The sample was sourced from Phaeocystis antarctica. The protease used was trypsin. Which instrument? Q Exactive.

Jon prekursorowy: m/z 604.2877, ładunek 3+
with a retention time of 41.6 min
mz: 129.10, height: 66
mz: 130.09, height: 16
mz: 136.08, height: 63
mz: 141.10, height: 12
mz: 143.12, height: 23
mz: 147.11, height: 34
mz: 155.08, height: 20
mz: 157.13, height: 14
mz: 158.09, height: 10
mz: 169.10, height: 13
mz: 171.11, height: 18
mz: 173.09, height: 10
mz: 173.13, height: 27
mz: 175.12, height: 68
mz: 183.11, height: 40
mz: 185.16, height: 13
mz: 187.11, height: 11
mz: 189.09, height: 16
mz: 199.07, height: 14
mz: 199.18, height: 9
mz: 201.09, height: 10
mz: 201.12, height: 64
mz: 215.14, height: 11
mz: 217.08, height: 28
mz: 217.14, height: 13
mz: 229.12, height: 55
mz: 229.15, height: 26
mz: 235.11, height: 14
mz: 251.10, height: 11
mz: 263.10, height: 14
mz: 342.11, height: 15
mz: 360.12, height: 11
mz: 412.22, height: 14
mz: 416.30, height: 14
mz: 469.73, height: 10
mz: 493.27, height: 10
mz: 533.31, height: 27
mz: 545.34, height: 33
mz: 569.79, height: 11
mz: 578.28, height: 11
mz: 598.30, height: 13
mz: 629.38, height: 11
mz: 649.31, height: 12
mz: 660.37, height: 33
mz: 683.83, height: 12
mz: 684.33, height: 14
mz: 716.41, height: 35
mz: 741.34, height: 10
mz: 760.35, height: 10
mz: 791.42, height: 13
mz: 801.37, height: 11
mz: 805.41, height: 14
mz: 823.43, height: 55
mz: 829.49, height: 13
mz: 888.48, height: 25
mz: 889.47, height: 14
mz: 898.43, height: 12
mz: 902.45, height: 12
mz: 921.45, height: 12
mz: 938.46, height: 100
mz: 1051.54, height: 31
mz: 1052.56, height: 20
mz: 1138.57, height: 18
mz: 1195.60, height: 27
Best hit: LDTDGNGSIDYDELKR
Confidence: 99%
Elemental formula: C75H119N21O31
Precursor mass error: +1.8 ppm
Matched intensity: 50%
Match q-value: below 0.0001
From protein: EF-hand domain-containing protein (PANT1444_LOCUS1744, A0A7S0HCV4)
Residues: 469-484
Taxon: Phaeocystis antarctica
Precursor neutral mass: 1809.841 Da
Residues whose order the peaks leave open: L1-D2, G5-N6, L14-K15
Marked peaks: 136.08 imm. Y, 158.09 y1-NH3, 175.12 y1, 189.09 DT-CO internal, 199.07 DT-H2O internal, 201.12 a2, 217.08 DT internal, 229.12 b2, 412.22 y6++, 416.30 y3, 469.73 y7++, 545.34 y4, 569.79 y9++, 598.30 y10++, 660.37 y5, 683.83 y12++, 684.33 y12++ M+1, 741.34 y13++, 823.43 y6, 938.46 y7, 1051.54 y8, 1138.57 y9, 1195.60 y10